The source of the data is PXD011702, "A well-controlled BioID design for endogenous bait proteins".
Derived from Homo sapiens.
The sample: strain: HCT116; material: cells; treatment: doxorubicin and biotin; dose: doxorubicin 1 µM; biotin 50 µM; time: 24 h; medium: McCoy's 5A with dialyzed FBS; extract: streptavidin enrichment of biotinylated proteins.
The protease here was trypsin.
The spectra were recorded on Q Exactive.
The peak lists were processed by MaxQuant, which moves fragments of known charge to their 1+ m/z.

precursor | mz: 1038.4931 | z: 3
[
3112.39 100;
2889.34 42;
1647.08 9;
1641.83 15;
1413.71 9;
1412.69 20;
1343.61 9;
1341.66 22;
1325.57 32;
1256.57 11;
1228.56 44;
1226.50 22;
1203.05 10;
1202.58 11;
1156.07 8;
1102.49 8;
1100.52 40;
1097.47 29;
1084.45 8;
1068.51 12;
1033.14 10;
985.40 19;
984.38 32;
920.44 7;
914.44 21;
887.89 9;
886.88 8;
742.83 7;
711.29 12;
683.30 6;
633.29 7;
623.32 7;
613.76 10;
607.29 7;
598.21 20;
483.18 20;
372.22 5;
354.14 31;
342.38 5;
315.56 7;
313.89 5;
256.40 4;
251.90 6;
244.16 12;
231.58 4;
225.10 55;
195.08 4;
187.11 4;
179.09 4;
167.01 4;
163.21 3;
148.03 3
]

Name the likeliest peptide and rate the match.
1. SHEEDIDSAIEVFTQAIQWYQNHQPK	very high

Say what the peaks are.
b2 at 225.10; y2 at 244.16; b3 at 354.14; y3 at 372.22; b4 at 483.18; b5 at 598.21; b11++ at 613.76; y5 at 623.32; b6 at 711.29; b16++ at 886.88; y7 at 914.44; b9 at 984.38; b10 at 1097.47; y8 at 1100.52; b11 at 1226.50; y9 at 1228.56; b12 at 1325.57; y10 at 1341.66; y11 at 1412.69; y24 at 2889.34

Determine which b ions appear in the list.
b2, b3, b4, b5, b6, b9, b10, b11, b12 and b16.

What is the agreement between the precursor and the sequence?
Against the calculated m/z of 1038.4915, the error is +1.5 ppm.

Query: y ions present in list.
y2, y3, y5, y7, y8, y9, y10, y11 and y24.